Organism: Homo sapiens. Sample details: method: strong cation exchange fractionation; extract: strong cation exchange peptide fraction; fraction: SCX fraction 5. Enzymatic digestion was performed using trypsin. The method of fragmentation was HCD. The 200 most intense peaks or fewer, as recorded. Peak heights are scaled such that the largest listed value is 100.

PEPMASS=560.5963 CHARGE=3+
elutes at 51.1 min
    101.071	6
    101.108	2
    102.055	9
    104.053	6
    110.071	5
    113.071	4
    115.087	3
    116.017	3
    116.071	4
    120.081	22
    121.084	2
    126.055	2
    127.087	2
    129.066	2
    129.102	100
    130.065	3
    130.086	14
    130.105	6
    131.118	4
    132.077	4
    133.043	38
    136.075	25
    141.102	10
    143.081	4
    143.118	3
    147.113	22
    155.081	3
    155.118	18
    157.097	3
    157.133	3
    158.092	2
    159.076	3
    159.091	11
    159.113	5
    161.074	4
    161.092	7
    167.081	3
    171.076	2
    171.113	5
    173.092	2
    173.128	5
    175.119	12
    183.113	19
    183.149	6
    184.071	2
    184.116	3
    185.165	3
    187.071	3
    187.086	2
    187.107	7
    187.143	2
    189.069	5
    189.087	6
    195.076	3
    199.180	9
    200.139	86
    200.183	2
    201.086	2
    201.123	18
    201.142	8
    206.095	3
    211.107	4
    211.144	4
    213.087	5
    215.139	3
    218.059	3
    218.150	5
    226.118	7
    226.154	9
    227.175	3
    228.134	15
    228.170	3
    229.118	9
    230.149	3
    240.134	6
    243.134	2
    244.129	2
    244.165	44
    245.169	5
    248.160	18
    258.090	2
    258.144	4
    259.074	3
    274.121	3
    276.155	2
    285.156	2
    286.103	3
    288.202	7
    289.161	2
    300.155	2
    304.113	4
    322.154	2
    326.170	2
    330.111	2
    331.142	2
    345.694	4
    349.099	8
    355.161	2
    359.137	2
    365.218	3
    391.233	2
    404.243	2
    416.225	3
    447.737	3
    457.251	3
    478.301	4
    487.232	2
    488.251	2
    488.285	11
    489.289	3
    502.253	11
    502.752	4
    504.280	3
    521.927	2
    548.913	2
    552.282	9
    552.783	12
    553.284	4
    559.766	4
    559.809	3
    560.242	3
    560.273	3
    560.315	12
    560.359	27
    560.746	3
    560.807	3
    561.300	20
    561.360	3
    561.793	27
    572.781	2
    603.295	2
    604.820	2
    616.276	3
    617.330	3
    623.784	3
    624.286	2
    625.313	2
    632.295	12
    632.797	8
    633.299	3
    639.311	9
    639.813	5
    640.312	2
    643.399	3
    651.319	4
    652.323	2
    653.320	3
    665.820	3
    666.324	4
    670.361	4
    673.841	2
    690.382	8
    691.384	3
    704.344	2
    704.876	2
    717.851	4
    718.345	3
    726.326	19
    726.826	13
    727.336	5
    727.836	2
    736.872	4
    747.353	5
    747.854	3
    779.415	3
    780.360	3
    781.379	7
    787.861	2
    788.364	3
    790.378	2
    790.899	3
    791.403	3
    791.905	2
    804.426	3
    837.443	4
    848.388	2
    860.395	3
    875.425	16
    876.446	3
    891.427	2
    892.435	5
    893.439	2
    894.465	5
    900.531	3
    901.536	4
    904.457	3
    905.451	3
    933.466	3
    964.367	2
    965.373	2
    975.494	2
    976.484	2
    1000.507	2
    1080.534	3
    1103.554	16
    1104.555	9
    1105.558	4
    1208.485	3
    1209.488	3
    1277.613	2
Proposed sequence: NIGMC(+57.02)PTC(+57.02)KEPFPK with an M+1 precursor (0.90)
Modifications: carbamidomethylation on C5 and carbamidomethylation on C8; Calculated monoisotopic mass: 1677.7677 Da; Cleavages seen: 10 of 13; Protein: TRAF-type zinc finger domain-containing protein 1 (TRAFD1, O14545); Location: 35-48; Organism: Homo sapiens; Order taken from the database: N1-I2, P6-T7, C8-K9
Assigned peaks: 101.108 Imm-K, 102.055 Imm-E, 104.053 Imm-M, 120.081 Imm-F, 121.084 Imm-F isotope, 129.102 y1-18, 130.086 y1-17, 130.105 y1-18 isotope, 133.043 Imm-C(cam), 147.113 y1, 200.139 a2, 211.107 b2-17, 226.154 y2-18, 228.134 b2, 244.165 y2, 245.169 y2 isotope, 285.156 b3, 349.099 internal GMC(+57.02), 359.137 internal C(+57.02)PT, 391.233 y3, 487.232 internal PTC(+57.02)K, 488.285 y4, 489.289 y4 isotope, 552.282 y9^2+, 552.783 y9^2+ isotope, 553.284 y9^2+ 2nd isotope, 616.276 internal PTC(+57.02)KE, 617.330 y5, 623.784 y10-17^2+, 624.286 y10-17^2+ isotope, 632.295 y10^2+, 632.797 y10^2+ isotope, 633.299 y10^2+ 2nd isotope, 726.326 y12^2+, 726.826 y12^2+ isotope, 905.451 y7, 1103.554 y9, 1104.555 y9 isotope, 1105.558 y9 2nd isotope